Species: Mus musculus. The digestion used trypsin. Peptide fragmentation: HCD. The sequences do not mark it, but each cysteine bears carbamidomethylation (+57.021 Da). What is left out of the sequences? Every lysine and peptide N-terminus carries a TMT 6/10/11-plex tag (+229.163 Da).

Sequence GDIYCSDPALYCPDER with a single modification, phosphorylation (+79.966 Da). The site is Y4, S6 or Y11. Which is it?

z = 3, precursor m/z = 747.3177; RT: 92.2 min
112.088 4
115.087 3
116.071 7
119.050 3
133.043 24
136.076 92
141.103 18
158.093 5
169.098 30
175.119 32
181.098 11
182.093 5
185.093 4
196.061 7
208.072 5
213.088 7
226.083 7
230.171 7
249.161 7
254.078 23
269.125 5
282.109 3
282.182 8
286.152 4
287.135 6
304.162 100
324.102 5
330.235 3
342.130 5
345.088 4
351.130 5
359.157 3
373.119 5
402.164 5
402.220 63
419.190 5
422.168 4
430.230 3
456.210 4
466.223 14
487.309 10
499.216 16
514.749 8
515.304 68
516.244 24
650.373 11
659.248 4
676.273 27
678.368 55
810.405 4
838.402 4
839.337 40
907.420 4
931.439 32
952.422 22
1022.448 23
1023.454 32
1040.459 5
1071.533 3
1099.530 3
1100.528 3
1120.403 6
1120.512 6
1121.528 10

Modification site S6, peptide GDIYCS(ph)DPALYCPDER. b4 at 678.368 and b5 at 838.402: consistent with S6, not with Y4. A fit to y6 at 839.337, y7 at 952.422 and y8 at 1023.454 is obtained with S6 and not with Y11.

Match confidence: 99%
Peak identities:
y1: 175.119
y2: 304.162
y3: 419.190
y4: 516.244
y5: 676.273
y6: 839.337
y7: 952.422
y8: 1023.454
y9: 1120.512
b2: 402.220
b3: 515.304
b4: 678.368
b5: 838.402
y1-NH3: 158.093
y2-H2O: 286.152
y2-NH3: 287.135
y3-NH3: 402.164
y4-NH3: 499.216
y5-NH3: 659.248
b6-H3PO4: 907.420
b7-H3PO4: 1022.448
a3: 487.309
a4: 650.373
a5: 810.405
PA-CO internal: 141.103
PA internal: 169.098
DP-CO internal: 185.093
DP internal: 213.088
PAL internal: 282.182
YC internal: 324.102
PDE internal: 342.130
CPD internal: 373.119
immonium R-NH3: 112.088
immonium C(cam): 133.043
immonium Y: 136.076
tag ion: 230.171